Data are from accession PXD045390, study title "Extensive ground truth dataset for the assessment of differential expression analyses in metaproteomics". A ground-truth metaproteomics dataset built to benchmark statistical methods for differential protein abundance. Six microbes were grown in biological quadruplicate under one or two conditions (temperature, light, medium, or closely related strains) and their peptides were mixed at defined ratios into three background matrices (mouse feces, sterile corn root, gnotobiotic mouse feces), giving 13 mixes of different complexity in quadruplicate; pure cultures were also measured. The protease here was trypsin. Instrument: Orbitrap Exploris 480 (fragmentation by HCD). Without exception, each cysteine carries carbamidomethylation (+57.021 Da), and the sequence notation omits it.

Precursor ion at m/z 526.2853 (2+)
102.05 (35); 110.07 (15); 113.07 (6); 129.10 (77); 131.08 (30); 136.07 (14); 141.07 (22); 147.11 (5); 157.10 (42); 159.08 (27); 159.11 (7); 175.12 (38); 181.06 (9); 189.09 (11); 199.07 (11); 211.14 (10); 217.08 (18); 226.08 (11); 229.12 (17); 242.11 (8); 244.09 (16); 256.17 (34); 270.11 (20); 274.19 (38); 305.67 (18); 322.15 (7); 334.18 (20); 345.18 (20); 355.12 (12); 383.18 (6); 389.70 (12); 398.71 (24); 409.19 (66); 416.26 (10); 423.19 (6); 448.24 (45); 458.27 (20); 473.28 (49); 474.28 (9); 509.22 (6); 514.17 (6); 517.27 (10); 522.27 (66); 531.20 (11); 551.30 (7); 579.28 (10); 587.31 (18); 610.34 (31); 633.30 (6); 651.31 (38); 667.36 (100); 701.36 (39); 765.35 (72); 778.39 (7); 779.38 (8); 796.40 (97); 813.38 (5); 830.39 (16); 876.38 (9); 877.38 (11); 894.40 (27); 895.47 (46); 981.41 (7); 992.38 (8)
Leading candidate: GVVEGHGAGLR, 0.99
PTMs: none | Chemical formula: C44H74N16O14 | Calculated monoisotopic mass: 1050.5570 Da | Error: -0.9 ppm | Explained intensity: 49% | Backbone bonds with an ion: 7 of 10 | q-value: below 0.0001
Peaks accounted for:
y1	175.12
y4	416.26
y5	473.28
y6	610.34
y6++	305.67
y7	667.36
y7++	334.18
y8	796.40
y8++	398.71
y9	895.47
y9++	448.24
b2	157.10
b3	256.17
b6	579.28
y8-H2O	778.39
y8-NH3	779.38
y8-H2O++	389.70
a2	129.10
internal VE	229.12
immonium E	102.05
immonium H	110.07
Probably co-isolated: ASENELSM[Oxidation]R, 2+, precursor 526.74. Ions: b2 159.08, y2 322.15, y3 409.19, y4 522.27, b5 531.20, y5 651.31, y6 765.35, y7 894.40